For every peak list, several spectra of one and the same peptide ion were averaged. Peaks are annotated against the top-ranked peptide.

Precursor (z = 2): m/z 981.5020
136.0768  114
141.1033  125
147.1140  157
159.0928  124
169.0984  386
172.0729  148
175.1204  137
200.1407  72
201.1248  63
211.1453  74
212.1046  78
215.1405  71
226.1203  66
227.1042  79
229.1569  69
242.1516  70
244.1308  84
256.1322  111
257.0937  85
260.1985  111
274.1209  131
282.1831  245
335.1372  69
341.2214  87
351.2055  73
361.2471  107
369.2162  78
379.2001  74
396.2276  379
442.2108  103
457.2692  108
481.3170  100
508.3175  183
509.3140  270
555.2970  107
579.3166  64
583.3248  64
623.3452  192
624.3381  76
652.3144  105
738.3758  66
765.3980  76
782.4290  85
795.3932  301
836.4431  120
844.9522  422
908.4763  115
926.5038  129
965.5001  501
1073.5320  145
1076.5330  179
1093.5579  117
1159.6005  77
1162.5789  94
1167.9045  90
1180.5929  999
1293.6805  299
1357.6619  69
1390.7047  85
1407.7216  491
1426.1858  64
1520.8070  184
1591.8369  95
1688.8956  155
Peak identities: 1180.5929 -> y11 | 965.5001 -> y9 | 1407.7216 -> y13 | 844.9522 -> y16(2+) | 169.0984 -> PA internal | 396.2276 -> PALN internal | 795.3932 -> y7 | 1293.6805 -> y12 | 509.3140 -> PALNI internal | 282.1831 -> PAL internal | 623.3452 -> y5 | 1520.8070 -> y14 | 508.3175 -> y4 | 1076.5330 -> y10-17 | 147.1140 -> y1 | 1688.8956 -> y16 | 274.1209 -> b2 | 141.1033 -> PA-28 internal | 159.0928 -> imm(W) | 836.4431 -> y16-17(2+) | 1093.5579 -> y10 | 908.4763 -> y8 | 260.1985 -> y2 | 256.1322 -> SPA internal | 361.2471 -> y3 | 555.2970 -> b5 | 652.3144 -> b6-17 | 442.2108 -> b4 | 1591.8369 -> y15 | 1162.5789 -> y11-18 | 341.2214 -> LNI internal | 782.4290 -> b7 | 1390.7047 -> y13-17 | 369.2162 -> SPAL internal | 765.3980 -> b7-17 | 624.3381 -> y5 isotope | 215.1405 -> TL internal | 738.3758 -> y6 | 201.1248 -> IS internal
Putative IDs:
#1 WSPALNISQGLGDDFTLK, 99%
PTMs: none
Share of listed intensity explained: 78%
Backbone bonds with an ion: 16 of 17
Protein: Ferrienterobactin receptor (fepA, P05825)
Residues the ladder does not order: W1-S2

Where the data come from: Organism of origin: Escherichia coli. MS/MS fragmentation: HCD.